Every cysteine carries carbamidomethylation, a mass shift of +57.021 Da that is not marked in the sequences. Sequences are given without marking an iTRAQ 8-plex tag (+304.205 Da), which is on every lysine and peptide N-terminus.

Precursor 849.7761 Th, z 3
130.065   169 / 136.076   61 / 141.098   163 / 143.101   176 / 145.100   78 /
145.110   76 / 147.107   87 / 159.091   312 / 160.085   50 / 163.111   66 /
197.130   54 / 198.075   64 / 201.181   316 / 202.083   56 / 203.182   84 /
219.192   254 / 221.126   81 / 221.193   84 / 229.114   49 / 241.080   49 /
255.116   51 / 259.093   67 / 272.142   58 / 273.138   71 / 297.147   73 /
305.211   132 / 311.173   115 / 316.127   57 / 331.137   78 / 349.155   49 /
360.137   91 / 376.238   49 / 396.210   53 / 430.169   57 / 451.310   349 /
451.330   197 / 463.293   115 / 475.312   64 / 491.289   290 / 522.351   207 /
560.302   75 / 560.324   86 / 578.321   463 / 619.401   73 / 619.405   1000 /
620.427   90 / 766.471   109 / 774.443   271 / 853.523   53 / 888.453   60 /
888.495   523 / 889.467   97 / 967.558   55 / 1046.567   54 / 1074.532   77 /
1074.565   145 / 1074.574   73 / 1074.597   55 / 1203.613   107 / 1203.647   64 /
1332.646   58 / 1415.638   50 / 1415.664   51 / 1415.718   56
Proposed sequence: WSPVNWEETFNSFPAK - 0.99
Mods: only the fixed ones
Elemental formula: C106[13C]14H171N27[15N]2O32
Calculated mass: 2546.3055 Da
Mass error: +0.4 ppm
Matched intensity: 57%
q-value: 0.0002
Neutral mass: 2546.306 Da
Peak identities: immonium W 159.091; int. PV 197.130; int. NS 202.083; int. EE-H2O 241.080; int. EE 259.093; tag ion 305.211; int. WE 316.127; int. EET 360.137; int. NWE 430.169; y1+ 451.310; a1+ 463.293; b1+ 491.289; y2+ 522.351; b2-H2O+ 560.302; b2+ 578.321; y3+ 619.405; y4+ 766.471; b4+ 774.443; b5+ 888.495; y6+ 967.558; a6+ 1046.567; b6+ 1074.565; b7+ 1203.613; b8+ 1332.646; b9-H2O+ 1415.664

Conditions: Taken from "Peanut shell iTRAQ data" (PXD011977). The origin of the sample is Arachis hypogaea. The peptides result from digestion with trypsin. MS instrument: TripleTOF 5600.